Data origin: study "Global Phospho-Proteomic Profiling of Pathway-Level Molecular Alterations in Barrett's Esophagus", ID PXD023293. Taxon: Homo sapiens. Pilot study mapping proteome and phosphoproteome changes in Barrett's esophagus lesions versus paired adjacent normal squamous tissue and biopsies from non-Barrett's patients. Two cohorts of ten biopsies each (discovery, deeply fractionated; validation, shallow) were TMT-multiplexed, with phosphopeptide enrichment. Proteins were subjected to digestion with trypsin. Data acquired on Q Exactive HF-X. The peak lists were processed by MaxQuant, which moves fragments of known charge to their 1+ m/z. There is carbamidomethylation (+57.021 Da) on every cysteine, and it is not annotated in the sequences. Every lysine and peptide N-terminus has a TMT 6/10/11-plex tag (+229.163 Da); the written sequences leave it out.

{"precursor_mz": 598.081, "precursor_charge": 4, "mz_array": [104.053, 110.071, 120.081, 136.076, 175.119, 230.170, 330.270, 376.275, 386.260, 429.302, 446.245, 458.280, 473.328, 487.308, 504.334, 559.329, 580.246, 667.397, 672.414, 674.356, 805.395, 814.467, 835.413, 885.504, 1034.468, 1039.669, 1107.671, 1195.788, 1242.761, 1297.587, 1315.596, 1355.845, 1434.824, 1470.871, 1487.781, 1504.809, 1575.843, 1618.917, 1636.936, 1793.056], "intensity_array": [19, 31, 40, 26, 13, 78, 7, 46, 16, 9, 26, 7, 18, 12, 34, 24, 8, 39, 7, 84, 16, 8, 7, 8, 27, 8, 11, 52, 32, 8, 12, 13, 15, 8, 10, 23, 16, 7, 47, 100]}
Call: SEIDMNDIKAFYQK - very high
PTMs: only the fixed ones | Elemental formula: C99[13C]12H176N21[15N]3O31S | Calculated mass: 2388.2968 Da | Source protein: Annexin A1 (ANXA1, P04083) | Residues: 304-317 | Precursor neutral mass: 2388.295 Da | Stretches of unproven order: S1-E2
Explained peaks: 376.275 [y1], 504.334 [y2], 667.397 [y3], 814.467 [y4], 885.504 [y5], 1242.761 [y6], 1355.845 [y7], 1470.871 [y8], 446.245 [b2], 559.329 [b3], 674.356 [b4], 805.395 [b5], 1034.468 [b7], 1504.809 [b9], 1575.843 [b10], 487.308 [y2-17], 1487.781 [b9-17], 429.302 [internal-KA], 104.053 [immonium M], 120.081 [immonium F], 136.076 [immonium Y], 230.170 [tag ion]